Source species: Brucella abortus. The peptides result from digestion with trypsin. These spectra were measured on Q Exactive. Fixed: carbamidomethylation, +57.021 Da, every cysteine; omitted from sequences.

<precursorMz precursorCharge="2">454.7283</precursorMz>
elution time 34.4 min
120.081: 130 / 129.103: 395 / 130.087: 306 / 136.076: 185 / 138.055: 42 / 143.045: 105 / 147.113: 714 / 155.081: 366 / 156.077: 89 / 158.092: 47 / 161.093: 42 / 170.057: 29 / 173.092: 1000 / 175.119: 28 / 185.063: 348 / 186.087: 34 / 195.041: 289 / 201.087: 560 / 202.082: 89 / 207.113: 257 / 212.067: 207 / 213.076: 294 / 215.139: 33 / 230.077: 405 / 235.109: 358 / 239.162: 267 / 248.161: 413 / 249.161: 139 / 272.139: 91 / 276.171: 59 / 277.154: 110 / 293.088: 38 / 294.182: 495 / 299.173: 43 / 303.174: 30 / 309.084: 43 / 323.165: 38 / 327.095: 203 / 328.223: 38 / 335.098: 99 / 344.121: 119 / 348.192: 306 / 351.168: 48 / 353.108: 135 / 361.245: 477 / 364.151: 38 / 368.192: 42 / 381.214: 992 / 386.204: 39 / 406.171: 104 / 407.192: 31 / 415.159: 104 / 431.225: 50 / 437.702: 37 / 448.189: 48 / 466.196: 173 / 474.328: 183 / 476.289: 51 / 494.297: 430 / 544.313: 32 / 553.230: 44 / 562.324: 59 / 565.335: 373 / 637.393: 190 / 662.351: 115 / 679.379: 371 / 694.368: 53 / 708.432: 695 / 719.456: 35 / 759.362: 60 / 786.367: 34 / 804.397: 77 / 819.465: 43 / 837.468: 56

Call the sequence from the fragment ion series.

Charge 2+ and m/z 454.7283 put the neutral mass of the precursor at 907.442 Da.

y ions: C-terminus first, starting mass water plus a proton (19.018):
y1 147.113: +128.095 = K
y2 294.182: +147.069 = F
y3 381.214: +87.032 = S
y4 494.297: +113.083 = L/I
y5 565.335: +71.038 = A
y6 679.379: +114.044 = N
From the last y ion up to MH+: 229.07 = possibly D + N

Start at 1.007 (a proton) and follow the b series from the N-terminus:
b2 230.077: +229.070 = possibly D + N
b3 344.121: +114.044 = N
b4 415.159: +71.038 = A

Sequence with mass gaps: [gap 229.070]NALSFK. L is written for L/I.

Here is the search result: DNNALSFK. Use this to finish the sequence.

Gap 229.070 -> DN (229.070)
The whole peptide comes to 907.440 Da, against 907.442 measured.

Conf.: very strong
Matched peaks:
| m/z | ion |
|---|---|
| 147.11 | y1 |
| 294.18 | y2 |
| 381.21 | y3 |
| 494.30 | y4 |
| 565.34 | y5 |
| 679.38 | y6 |
| 230.08 | b2 |
| 344.12 | b3 |
| 415.16 | b4 |
| 129.10 | y1-H2O |
| 130.09 | y1-NH3 |
| 276.17 | y2-H2O |
| 277.15 | y2-NH3 |
| 476.29 | y4-H2O |
| 662.35 | y6-NH3 |
| 212.07 | b2-H2O |
| 327.10 | b3-NH3 |
| 202.08 | a2 |
| 299.17 | int. NAL |
| 348.19 | int. LSF |
| 386.20 | int. NALS |
| 120.08 | Imm-F |
Probably mixed in: AEAYILTK (2+, m/z 454.76): b2 201.09, y2 248.16, y3 361.25, y4 474.33, y5 637.39, y6 708.43, y7 837.47